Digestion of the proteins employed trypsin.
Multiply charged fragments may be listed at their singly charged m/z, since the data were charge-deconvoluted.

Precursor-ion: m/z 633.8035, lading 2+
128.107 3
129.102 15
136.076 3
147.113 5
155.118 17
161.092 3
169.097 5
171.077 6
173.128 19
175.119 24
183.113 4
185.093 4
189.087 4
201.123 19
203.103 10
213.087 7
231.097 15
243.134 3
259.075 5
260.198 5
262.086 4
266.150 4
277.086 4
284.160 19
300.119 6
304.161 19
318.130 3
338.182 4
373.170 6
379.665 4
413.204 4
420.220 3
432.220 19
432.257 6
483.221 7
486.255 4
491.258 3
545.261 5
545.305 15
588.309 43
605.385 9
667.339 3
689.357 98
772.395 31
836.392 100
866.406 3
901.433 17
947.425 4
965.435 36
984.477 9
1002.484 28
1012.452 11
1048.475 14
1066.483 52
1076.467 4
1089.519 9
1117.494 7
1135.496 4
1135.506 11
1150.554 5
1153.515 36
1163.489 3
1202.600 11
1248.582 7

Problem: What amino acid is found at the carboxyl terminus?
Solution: That is arginine (R).

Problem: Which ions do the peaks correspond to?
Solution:
ion	m/z
y1	175.119
y2	304.161
y3	432.220
y4	545.305
y6	689.357
y7	836.392
y8	965.435
y8^2+	483.221
y9	1066.483
y10	1153.515
b2	201.123
y7-CH4SO	772.395
y8-CH4SO	901.433
y8-H2O	947.425
y9-CH4SO	1002.484
y9-H2O	1048.475
y10-CH4SO	1089.519
y10-H2O	1135.506
b2-H2O	183.113
b3-H2O	284.160
b4-H2O	413.204
a2	173.128
int. ST-CO	161.092
int. ST-H2O	171.077
int. ST	189.087
int. TE-CO	203.103
int. TE-H2O	213.087
int. TE	231.097
int. EM[+15.9949]-H2O	259.075
int. EM[+15.9949]	277.086
int. STE-H2O	300.119
int. STE	318.130

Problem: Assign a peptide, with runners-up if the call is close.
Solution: LSTEM[+15.9949]GSLQER
Confidence: very strong

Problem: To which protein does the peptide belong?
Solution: ATP synthase subunit beta, chloroplastic (atpB, Q3C1J5, Nicotiana sylvestris), residues 302 to 312 (not unique: other genes encoding it, 1).

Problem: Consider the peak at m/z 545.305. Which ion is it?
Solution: At m/z 545.305: y4, corresponding to the last 4 residues (LQER), charge 1+.

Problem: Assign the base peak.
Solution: The ion observed at m/z 836.392 is y7. It represents the last 7 residues (MGSLQER), charge 1+.

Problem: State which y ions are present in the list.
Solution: y1, y2, y3, y4, y6, y7, y8, y9 and y10.